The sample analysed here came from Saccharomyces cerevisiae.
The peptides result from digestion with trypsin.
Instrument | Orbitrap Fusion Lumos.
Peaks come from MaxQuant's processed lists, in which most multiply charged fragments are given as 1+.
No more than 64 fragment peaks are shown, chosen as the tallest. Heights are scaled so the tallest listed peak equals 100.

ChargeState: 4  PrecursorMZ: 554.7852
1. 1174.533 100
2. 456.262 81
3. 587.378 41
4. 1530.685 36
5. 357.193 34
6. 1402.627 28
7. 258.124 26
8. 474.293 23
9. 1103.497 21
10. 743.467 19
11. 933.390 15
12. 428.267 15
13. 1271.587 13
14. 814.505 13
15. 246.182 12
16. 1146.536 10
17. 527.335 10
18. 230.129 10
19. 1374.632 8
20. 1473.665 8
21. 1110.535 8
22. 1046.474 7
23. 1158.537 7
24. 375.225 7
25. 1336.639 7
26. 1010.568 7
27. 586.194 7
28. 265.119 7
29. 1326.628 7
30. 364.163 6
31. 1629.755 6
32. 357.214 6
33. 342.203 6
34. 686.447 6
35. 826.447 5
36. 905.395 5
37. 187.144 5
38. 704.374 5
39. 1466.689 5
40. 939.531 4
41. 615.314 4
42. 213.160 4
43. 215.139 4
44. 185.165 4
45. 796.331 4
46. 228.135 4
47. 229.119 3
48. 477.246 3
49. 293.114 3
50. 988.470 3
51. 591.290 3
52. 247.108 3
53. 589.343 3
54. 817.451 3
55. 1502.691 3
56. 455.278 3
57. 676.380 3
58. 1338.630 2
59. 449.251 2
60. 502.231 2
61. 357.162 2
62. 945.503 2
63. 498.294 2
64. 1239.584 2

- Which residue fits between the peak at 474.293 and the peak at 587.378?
  The gap equals 113.085 and corresponds to leucine or isoleucine (L/I), which has a residue mass of 113.084.

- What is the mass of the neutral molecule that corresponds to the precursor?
  2215.112 Da; that is (m/z − 1.00728) times 4.

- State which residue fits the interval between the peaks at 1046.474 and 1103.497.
  Gap 57.023: glycine (G), residue mass 57.021.

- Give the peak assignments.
  int. VI-CO	185.165
int. VI	213.160
int. AGV	228.135
int. VE	229.119
y2	246.182
int. IVE	342.203
int. GAPM	357.162
y3-H2O	357.214
y3	375.225
y4	474.293
b5	586.194
y5	587.378
int. PLHIGA	589.343
y6	686.447
y7	743.467
b7	796.331
y8	814.505
a8	905.395
b8	933.390
b9	1046.474
b10	1103.497
b11-CH4SO	1110.535
a11	1146.536
b11	1174.533
b12	1271.587
b13-CH4SO	1338.630
a13	1374.632
b13	1402.627
b15-CH4SO	1466.689
b14	1473.665
a15	1502.691
b15	1530.685
b16	1629.755

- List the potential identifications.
  ADM[Oxidation]HDPLHIGAPMAGVIVEVK
How sure: confident
Competing matches: none found

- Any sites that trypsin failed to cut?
  Zero missed sites.

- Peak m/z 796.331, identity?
  The identity of the m/z 796.331 peak is b7: the first 7 residues (ADMHDPL), charge 1+.